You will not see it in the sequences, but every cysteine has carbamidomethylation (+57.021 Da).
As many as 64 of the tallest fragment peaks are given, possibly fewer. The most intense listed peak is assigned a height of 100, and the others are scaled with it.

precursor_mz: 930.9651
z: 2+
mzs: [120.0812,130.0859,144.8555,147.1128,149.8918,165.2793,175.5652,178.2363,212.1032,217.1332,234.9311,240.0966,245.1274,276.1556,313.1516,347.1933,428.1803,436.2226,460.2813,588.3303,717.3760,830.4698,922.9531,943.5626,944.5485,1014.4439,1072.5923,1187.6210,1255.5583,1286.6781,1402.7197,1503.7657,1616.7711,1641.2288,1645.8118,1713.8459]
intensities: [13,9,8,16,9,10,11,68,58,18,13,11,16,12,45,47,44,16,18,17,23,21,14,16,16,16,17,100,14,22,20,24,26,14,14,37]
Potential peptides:
* FPNTDVDELLEQLAEK 99%
Modifications: none; Molecular formula: C82H129N19O30; Calculated mass: 1859.9153 Da; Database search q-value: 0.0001; Taxon: Trichoplusia ni; Observed mass: 1859.916 Da
Peak annotations: 120.0812 (F immonium) | 130.0859 (y_1-17) | 147.1128 (y_1) | 212.1032 (PN internal) | 217.1332 (a_2) | 245.1274 (b_2) | 276.1556 (y_2) | 313.1516 (PNT internal) | 347.1933 (y_3) | 428.1803 (PNTD internal) | 460.2813 (y_4) | 588.3303 (y_5) | 717.3760 (y_6) | 830.4698 (y_7) | 943.5626 (y_8) | 1014.4439 (b_9-17) | 1072.5923 (y_9) | 1187.6210 (y_10) | 1286.6781 (y_11) | 1616.7711 (y_14) | 1713.8459 (y_15)

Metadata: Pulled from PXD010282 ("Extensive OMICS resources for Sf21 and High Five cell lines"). Organisms in this study: Spodoptera frugiperda and Trichoplusia ni. Protease for the digest: trypsin. The software merged each recognised isotope cluster into one peak at charge 1.